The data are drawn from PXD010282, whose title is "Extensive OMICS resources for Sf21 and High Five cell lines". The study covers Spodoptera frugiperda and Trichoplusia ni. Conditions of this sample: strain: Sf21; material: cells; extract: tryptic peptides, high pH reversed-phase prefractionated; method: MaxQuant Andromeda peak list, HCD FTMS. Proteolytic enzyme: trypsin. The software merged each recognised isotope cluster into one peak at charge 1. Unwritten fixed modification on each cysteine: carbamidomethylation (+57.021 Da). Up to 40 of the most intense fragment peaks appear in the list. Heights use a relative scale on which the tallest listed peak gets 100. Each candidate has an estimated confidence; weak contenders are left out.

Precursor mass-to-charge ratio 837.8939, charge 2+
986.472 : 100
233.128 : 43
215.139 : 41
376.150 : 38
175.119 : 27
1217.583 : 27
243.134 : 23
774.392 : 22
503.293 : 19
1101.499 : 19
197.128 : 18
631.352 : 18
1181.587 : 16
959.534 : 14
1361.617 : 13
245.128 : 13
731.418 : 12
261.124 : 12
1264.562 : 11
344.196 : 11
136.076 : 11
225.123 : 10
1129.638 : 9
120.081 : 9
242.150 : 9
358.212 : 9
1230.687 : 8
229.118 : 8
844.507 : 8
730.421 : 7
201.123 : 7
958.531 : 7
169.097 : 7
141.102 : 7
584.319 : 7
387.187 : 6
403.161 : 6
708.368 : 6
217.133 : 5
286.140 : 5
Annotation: y1 at 175.12; y4 at 584.32; y5 at 774.39; y7 at 986.47; y8 at 1101.50; y9 at 1264.56; y10 at 1361.62; b2 at 243.13; b2-H2O at 225.12; a2 at 215.14; int(AP-CO) at 141.10; int(AP) at 169.10; int(PY-CO) at 233.13; int(PY) at 261.12; int(PYD) at 376.15; int(PDW[+3.9949]) at 403.16; imm. F at 120.08; imm. Y at 136.08
Leading candidate: ELAPYDPDW[+3.9949]FYVR (90%)
Formula: C80H107N17O23
Theoretical neutral mass: 1673.7726 Da
Mass error: +0.4 ppm
Matched intensity: 62%
Measured neutral mass: 1673.773 Da
Order not shown by the fragments: E1-L2, P7-D8, F10-V12